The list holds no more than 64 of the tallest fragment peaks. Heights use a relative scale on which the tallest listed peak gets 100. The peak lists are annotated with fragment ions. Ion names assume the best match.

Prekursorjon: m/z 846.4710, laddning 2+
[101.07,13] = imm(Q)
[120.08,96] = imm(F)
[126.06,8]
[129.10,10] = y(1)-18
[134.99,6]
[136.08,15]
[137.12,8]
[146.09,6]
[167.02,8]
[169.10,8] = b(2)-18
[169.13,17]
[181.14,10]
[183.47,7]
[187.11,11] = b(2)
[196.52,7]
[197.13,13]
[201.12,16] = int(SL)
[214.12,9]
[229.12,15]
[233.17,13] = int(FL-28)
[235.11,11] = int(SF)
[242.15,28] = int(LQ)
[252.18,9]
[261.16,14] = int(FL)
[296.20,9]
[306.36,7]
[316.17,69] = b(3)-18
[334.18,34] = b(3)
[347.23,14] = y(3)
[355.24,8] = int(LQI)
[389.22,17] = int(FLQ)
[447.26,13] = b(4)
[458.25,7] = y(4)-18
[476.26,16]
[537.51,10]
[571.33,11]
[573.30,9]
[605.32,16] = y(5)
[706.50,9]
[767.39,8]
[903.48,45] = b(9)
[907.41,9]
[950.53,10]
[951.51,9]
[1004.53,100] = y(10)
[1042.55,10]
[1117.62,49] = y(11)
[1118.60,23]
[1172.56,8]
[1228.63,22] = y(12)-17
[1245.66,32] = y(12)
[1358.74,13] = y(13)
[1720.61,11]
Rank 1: VSFLQITGGALEESLK
Certainty: confident
Mods: none | Formula: C76H126N18O25 | Precursor error: +7.9 ppm | Explained intensity: 69% | Cleavages seen: 8 of 15 | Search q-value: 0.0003 | Source protein: Transmembrane protein 135 (TMEM135, Q86UB9) | Location: 25-40 | Measured neutral mass: 1690.927 Da | Order not fixed by the main ion series: V1-S2, T7-G9, A10-L11, S14-K16

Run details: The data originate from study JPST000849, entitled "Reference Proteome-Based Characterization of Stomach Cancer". Sample source (organism): Homo sapiens. The sample: strain: SNU-16; material: cells; health: stomach cancer; fraction: fraction 6. The digest was prepared with trypsin. The fragmentation method was HCD, and the measurements were made on Q Exactive.